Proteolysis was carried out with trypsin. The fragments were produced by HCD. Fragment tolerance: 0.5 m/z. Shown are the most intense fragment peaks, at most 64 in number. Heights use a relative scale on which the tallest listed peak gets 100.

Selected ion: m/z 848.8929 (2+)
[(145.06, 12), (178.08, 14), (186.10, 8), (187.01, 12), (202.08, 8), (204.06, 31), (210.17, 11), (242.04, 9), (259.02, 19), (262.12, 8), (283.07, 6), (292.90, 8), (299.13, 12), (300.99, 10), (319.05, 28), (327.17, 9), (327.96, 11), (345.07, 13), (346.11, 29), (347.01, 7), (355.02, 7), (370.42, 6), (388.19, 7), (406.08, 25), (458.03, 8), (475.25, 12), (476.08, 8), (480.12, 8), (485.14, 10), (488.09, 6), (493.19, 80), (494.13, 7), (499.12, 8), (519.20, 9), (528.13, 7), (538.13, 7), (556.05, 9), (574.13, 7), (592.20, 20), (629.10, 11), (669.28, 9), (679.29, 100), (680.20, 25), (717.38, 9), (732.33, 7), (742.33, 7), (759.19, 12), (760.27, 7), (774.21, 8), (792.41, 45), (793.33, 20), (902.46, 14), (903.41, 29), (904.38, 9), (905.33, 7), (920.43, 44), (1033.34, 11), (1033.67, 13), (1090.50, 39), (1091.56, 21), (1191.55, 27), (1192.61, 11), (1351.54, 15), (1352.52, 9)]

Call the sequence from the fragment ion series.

Since the precursor at m/z 848.8929 has charge 2+, its neutral mass is 1695.771 Da.

Here is the y series, read from the C-terminus and starting from water plus a proton (19.018):
y2 204.06: +185.04 = a gap that fits A + N, or G + K/Q (order open)
y3 319.05: +114.99 = D
y4 406.08: +87.03 = S
y5 493.19: +87.11 = S
y6 592.20: +99.01 = V
y7 679.29: +87.09 = S
y8 792.41: +113.12 = L/I
y9 920.43: +128.02 = K/Q
y10 1033.34: +112.91 = L/I
y11 1090.50: +57.16 = G
y12 1191.55: +101.05 = T
y13 1351.54: +159.99 = C(+57.02)
Final y -> MH+: 345.24 = a gap, not read here

From the N-terminus, the b series, with one proton (1.007) as its origin:
b2 145.06: +144.05 = a gap that fits G + S (order open)
b3 259.02: +113.96 = N
b4 346.11: +87.09 = S
b ion 905.33: +559.22 = a gap, not read here

What the steps support is [144.05 Da]NSC[+57.0215]TGL(K/Q)LSVSSD[185.04 Da]; they leave the rest open. L = Leu or Ile.

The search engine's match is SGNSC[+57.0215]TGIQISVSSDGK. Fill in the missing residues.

144.05 Da is SG, whose residues add up to 144.053.
185.04 Da is GK, whose residues add up to 185.116.
Peptide mass: 1695.773 Da (calculated).

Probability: 0.99
Interpreted peaks:
204.06: y2
319.05: y3
406.08: y4
493.19: y5
592.20: y6
679.29: y7
792.41: y8
920.43: y9
1033.34: y10
1090.50: y11
1191.55: y12
1351.54: y13
145.06: b2
259.02: b3
346.11: b4
905.33: b9
186.10: y2-18
187.01: y2-17
300.99: y3-18
574.13: y6-18
774.21: y8-18
902.46: y9-18
903.41: y9-17
242.04: b3-17
327.96: b4-18
488.09: b5-18
759.19: b8-18
494.13: y5 isotope
680.20: y7 isotope
793.33: y8 isotope
904.38: y9-17 isotope
1091.56: y11 isotope
1192.61: y12 isotope
1352.52: y13 isotope